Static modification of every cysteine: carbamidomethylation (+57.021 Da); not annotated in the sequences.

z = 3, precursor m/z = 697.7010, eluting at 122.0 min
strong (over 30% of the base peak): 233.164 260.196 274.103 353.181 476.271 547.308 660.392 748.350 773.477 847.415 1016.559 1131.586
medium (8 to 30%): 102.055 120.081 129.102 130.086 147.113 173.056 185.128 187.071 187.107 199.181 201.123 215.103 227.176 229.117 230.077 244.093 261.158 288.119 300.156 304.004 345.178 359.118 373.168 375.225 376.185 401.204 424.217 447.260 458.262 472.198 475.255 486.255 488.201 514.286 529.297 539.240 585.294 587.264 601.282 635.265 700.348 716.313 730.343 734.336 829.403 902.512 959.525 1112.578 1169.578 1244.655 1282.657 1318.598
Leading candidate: IFN[Deamidated]VTGDVIDGGELLATDLK
Conf.: 99%
Mods: deamidation on N3
Chemical formula: C93H151N21O33
Monoisotopic mass: 2090.0783 Da
Error: +1.4 ppm
Matched intensity: 77%
Bond coverage: 15 of 19
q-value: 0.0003
Source protein: ATP synthase subunit beta (atpD, A0AAI8QH18)
Protein's organism: Helicobacter cinaedi
Order not fixed by the main ion series: I1-F2, T5-D7
Peak labels:
- imm. E, 102.055
- imm. F, 120.081
- y1-18, 129.102
- y1-17, 130.086
- y1, 147.113
- int(GD), 173.056
- int(LA), 185.128
- int(GE), 187.071
- int(N[Deamidated]V-28), 187.107
- int(LL-28), 199.181
- int(VT), 201.123
- int(N[Deamidated]V), 215.103
- int(LL), 227.176
- int(ID), 229.117
- int(DGG), 230.077
- a2, 233.164
- int(GGE), 244.093
- y2, 260.196
- b2, 261.158
- int(TGD), 274.103
- int(ATD), 288.119
- int(GEL), 300.156
- int(DGGE), 359.118
- y3, 375.225
- b3, 376.185
- int(LATD), 401.204
- a4, 447.260
- y4-18, 458.262
- b4, 475.255
- y4, 476.271
- y5-18, 529.297
- y5, 547.308
- y6, 660.392
- b7-18, 730.343
- b7, 748.350
- y7, 773.477
- b8-18, 829.403
- b8, 847.415
- y8, 902.512
- y10, 1016.559
- y11, 1131.586

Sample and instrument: The sample was obtained from Helicobacter cinaedi CCUG 18818 = ATCC BAA-847. Protein cleavage by trypsin. The mass spectrometer was Q Exactive HF.